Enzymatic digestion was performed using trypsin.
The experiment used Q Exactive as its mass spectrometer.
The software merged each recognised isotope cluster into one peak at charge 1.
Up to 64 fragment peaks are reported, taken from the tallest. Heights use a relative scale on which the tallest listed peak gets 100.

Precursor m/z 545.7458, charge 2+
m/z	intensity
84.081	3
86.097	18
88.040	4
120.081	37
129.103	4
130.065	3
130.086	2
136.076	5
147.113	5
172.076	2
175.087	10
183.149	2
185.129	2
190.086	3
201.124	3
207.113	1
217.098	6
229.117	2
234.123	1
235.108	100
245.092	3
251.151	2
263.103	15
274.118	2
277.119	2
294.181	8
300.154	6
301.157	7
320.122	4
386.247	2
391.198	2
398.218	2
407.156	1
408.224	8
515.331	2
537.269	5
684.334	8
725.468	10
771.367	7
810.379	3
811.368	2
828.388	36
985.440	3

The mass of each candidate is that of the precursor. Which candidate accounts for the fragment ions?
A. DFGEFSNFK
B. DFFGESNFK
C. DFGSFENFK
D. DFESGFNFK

Candidate C. Tally of matched b and y ions: 7 for A, 5 for B, 10 for C and 5 for D.

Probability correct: 0.99
Fragment matches:
- 235.108: a2
- 120.081: imm. F
- 828.388: y7
- 263.103: b2
- 684.334: y5
- 408.224: y3
- 294.181: y2
- 771.367: y6
- 147.113: y1
- 537.269: y4
- 129.103: y1-18
- 88.040: a1
- 320.122: b3
- 84.081: imm. K-17
- 810.379: y7-18
- 245.092: b2-18
- 277.119: int FE
- 391.198: y3-17
- 811.368: y7-17
- 130.086: y1-17
- 407.156: b4